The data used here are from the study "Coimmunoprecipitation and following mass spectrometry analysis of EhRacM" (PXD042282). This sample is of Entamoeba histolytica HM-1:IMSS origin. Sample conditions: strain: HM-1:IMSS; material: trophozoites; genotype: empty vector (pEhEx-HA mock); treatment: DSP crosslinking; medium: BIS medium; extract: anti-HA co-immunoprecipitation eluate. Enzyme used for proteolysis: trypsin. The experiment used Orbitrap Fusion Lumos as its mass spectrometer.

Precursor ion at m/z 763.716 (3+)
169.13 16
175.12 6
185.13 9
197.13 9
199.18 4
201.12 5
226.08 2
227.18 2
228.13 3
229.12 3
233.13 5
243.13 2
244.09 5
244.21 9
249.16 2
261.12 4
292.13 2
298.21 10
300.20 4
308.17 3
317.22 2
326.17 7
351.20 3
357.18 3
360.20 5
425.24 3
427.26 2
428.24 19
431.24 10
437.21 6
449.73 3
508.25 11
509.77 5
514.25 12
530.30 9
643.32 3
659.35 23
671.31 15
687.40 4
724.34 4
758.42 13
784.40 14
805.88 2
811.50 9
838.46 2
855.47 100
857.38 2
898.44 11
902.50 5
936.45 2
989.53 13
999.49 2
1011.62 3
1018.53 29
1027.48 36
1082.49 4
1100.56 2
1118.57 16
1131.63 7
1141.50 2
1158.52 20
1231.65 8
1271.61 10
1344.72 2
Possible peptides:
1. AVHEAYLNEMLYPVEVAGQR: confident
Mods: none; Molecular formula: C102H157N27O31S; Calculated monoisotopic mass: 2288.1260 Da; Share of listed intensity explained: 76%; Order not fixed by the main ion series: A1-H3, G18-Q19
Marked peaks: 175.12 (y1), 360.20 (y3), 431.24 (y4), 530.30 (y5), 659.35 (y6), 758.42 (y7), 855.47 (y8), 428.24 (y8^2+), 1018.53 (y9), 509.77 (y9^2+), 308.17 (b3), 437.21 (b4), 508.25 (b5), 671.31 (b6), 784.40 (b7), 898.44 (b8), 449.73 (b8^2+), 1027.48 (b9), 514.25 (b9^2+), 1158.52 (b10), 1271.61 (b11), 1141.50 (b10-NH3), 643.32 (a6), 999.49 (a9), 169.13 (internal PV-CO), 197.13 (internal PV), 201.12 (internal VE-CO), 226.08 (internal NE-H2O), 228.13 (internal LN), 229.12 (internal VE), 233.13 (internal YP-CO), 244.09 (internal NE), 261.12 (internal YP), 326.17 (internal PVE), 357.18 (internal LNE), 425.24 (internal PVEV)